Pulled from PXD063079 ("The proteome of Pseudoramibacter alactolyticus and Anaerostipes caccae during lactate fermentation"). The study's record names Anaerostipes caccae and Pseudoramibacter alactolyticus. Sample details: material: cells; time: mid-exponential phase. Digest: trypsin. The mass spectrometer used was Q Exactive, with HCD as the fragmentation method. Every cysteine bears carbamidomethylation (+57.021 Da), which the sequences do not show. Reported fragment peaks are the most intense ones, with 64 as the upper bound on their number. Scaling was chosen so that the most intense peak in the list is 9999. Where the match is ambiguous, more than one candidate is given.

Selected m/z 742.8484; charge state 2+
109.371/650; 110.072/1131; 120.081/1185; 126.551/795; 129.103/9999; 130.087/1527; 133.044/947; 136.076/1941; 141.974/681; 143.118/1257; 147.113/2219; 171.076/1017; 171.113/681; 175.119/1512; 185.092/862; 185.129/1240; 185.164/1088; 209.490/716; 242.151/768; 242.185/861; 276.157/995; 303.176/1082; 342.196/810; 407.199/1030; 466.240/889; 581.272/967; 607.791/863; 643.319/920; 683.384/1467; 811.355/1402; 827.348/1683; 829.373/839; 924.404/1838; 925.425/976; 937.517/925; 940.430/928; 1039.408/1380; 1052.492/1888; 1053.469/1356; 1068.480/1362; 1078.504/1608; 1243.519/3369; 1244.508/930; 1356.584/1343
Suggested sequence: KLGFDVSESDMEK
Conf.: 90%
Precursor error: -2.8 ppm
Intensity explained: 44%
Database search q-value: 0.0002
Organism: Anaerostipes caccae
Residues the ladder does not order: G3-F4, V6-D10
Matched peaks: 120.081 imm F, 129.103 y1-H2O, 130.087 y1-NH3, 147.113 y1, 242.185 b2, 276.157 y2, 407.199 y3, 924.404 y8, 1039.408 y9, 1078.504 b10, 1243.519 y11, 1356.584 y12